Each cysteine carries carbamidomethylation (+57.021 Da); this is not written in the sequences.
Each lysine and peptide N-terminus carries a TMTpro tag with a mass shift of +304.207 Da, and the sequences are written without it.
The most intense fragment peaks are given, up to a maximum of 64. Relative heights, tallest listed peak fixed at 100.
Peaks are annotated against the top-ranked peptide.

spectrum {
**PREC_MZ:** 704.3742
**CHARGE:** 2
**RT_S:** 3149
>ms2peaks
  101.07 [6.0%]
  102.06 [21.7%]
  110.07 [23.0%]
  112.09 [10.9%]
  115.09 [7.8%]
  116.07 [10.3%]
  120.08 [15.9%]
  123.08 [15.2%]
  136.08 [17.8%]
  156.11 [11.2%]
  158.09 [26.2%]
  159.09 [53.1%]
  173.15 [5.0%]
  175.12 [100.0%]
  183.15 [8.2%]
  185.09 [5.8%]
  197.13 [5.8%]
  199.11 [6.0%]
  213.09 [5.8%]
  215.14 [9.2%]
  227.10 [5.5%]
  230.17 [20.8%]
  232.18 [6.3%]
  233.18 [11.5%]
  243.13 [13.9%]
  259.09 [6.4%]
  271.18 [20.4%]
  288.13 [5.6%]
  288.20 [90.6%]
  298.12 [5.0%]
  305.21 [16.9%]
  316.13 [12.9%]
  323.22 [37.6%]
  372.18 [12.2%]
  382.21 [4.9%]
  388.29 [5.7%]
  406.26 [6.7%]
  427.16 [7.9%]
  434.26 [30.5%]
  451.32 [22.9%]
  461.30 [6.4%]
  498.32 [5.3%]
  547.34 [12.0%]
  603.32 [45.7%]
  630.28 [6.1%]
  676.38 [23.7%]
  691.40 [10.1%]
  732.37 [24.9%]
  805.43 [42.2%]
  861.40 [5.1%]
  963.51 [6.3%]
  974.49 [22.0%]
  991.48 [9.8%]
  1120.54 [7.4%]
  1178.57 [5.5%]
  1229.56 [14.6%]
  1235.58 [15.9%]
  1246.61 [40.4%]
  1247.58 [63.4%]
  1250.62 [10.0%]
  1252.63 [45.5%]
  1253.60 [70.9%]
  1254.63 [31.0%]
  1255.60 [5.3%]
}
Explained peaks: immonium E (102.06), immonium R-NH3 (112.09), y1-NH3 (158.09), immonium W (159.09), y1 (175.12), int. LE-CO (215.14), int. LE (243.13), int. EE (259.09), y2-NH3 (271.18), int. EW-CO (288.13), y2 (288.20), int. EW-H2O (298.12), tag ion (305.21), int. EW (316.13), int. LEE (372.18), a1 (406.26), b1 (434.26), b2 (547.34), y4 (603.32), b3 (676.38), y5 (732.37), b4 (805.43), y7 (974.49), b6 (1120.54)
Proposed peptides:
1) ELEEWELR, probability 0.99
Modified residues: only the fixed ones | Monoisotopic mass: 1406.7366 Da | Mass error: -2.0 ppm | Explained intensity: 50% | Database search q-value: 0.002 | Organism: Homo sapiens | Measured neutral mass: 1406.734 Da | Residues the ladder does not order: W5-E6

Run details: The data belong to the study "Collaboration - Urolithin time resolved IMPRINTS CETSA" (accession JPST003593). The biological source of the sample is Homo sapiens. Sample details: strain: HEK293; material: cells; fraction: 2. Digestion: trypsin. Fragmentation by HCD; spectra measured on Q Exactive.